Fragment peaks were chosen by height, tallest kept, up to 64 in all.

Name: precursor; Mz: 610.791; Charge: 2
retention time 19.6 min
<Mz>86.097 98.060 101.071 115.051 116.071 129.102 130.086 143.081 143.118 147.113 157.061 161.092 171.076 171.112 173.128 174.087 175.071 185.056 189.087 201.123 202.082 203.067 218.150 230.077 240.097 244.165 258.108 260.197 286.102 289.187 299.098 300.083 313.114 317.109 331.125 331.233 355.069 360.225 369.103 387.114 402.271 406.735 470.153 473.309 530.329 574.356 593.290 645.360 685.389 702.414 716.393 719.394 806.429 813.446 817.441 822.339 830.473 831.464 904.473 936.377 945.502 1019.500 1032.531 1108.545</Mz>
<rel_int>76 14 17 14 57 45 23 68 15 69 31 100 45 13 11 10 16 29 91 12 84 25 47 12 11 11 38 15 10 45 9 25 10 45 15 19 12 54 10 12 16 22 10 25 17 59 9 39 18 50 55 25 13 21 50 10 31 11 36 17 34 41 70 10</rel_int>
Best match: SNDSTADQAALK
How sure: 99%
Other possibilities: none
Mods: none
Molecular formula: C48H81N15O22
Calculated monoisotopic mass: 1219.5681 Da
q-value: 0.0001
From protein: Ankyrin repeat protein 1 (GL50803_0041212, A0A644EYT1)
Species: Giardia intestinalis
Measured neutral mass: 1219.567 Da
Order not shown by the fragments: S1-N2
Annotation: 86.10 = imm. L/I; 101.07 = imm. Q; 129.10 = y1-H2O; 130.09 = y1-NH3; 147.11 = y1; 174.09 = a2; 185.06 = b2-NH3; 202.08 = b2; 260.20 = y2; 299.10 = b3-H2O; 300.08 = b3-NH3; 317.11 = b3; 331.23 = y3; 387.11 = b4-NH3; 402.27 = y4; 530.33 = y5; 645.36 = y6; 716.39 = y7; 817.44 = y8; 904.47 = y9; 1019.50 = y10

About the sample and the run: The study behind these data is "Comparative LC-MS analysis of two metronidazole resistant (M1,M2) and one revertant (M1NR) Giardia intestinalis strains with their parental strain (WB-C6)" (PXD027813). The analysed material came from Giardia lamblia ATCC 50803. Recorded for this sample: material: trophozoite cells; medium: TYI-S-33; strain: WB-C6; genotype: parental, metronidazole sensitive. The sample was digested using trypsin. Instrument: Q Exactive Plus; fragmentation: HCD.